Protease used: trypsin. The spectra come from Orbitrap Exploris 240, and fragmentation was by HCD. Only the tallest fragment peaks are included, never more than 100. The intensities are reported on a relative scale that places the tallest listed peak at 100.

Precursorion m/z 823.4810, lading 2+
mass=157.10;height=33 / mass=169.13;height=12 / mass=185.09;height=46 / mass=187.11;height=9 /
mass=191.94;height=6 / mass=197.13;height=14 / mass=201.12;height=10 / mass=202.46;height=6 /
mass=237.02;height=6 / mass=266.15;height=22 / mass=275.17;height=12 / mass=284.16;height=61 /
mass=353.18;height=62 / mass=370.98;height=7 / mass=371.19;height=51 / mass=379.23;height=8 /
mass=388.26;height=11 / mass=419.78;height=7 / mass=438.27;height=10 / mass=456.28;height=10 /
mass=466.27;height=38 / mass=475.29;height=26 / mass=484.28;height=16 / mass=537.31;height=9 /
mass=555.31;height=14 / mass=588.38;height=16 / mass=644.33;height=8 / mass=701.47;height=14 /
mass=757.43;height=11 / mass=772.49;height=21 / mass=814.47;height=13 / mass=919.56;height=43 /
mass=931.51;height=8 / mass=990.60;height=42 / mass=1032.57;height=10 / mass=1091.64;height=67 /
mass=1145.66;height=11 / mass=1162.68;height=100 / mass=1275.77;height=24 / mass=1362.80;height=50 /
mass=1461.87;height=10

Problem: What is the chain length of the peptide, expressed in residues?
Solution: Its length is 17 residues.

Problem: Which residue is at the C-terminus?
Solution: Lysine, i.e. K.

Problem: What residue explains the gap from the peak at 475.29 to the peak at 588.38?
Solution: The gap comes to 113.09. The residue that fits is leucine or isoleucine (L/I), residue mass 113.08.

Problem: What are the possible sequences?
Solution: SPVSIATAFALLSLGAK 99%

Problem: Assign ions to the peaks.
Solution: a2 (157.10); int(PV-CO) (169.13); b2 (185.09); int(VS) (187.11); int(PV) (197.13); y2-NH3 (201.12); b3-H2O (266.15); y3 (275.17); b3 (284.16); b4-H2O (353.18); b4 (371.19); y4 (388.26); a5 (456.28); b5-H2O (466.27); y5 (475.29); b5 (484.28); b6-H2O (537.31); b6 (555.31); y6 (588.38); y7 (701.47); y8 (772.49); precursor-H2O++ (814.47); y9 (919.56); y10 (990.60); y11 (1091.64); y12-NH3 (1145.66); y12 (1162.68); y13 (1275.77); y14 (1362.80); y15 (1461.87)